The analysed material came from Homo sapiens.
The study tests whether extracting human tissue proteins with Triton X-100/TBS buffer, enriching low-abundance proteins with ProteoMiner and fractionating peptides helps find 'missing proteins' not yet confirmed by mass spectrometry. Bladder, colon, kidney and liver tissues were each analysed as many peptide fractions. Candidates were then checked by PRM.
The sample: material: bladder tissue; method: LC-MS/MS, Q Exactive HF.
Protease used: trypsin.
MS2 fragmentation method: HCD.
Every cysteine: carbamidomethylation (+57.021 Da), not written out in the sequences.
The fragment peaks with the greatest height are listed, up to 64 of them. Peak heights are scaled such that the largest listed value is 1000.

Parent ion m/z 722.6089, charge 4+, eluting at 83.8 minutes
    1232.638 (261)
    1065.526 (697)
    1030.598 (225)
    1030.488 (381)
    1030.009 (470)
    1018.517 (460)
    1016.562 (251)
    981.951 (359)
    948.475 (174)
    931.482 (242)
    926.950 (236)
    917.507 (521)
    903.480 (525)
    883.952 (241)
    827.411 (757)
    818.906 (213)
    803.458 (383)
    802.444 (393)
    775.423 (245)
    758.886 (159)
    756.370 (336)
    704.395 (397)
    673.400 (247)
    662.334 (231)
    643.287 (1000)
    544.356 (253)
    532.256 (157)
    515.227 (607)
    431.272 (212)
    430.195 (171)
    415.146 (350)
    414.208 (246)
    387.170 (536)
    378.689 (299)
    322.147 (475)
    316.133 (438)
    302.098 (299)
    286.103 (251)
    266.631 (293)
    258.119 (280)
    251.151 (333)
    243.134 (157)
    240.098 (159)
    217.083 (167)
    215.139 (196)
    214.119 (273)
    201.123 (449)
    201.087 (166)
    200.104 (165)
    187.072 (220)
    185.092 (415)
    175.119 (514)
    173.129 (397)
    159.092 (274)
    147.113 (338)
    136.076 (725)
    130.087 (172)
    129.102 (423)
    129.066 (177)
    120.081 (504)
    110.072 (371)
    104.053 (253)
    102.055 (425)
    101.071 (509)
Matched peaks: 101.071 [Imm-Q], 102.055 [a1], 104.053 [Imm-M], 110.072 [Imm-H], 136.076 [Imm-Y], 175.119 [y1], 187.072 [b2], 431.272 [y3], 544.356 [y4], 673.400 [y5], 758.886 [y12++], 802.444 [y6], 818.906 [y13-NH3++], 827.411 [y13++], 883.952 [y14++], 931.482 [y7], 948.475 [y15++], 1018.517 [y8], 1030.009 [y16++], 1065.526 [y17++]
Call: [Acetyl]-SGMAQQIAYEIHLEQQSEEELQKR
Probability: 90%
PTMs: acetylation on the N-terminus
Chemical formula: C122H195N35O44S
Error: +8.5 ppm
Measured neutral mass: 2886.406 Da
Order taken from the database: S1-G2, M3-I7, L13-Q16, Q22-K23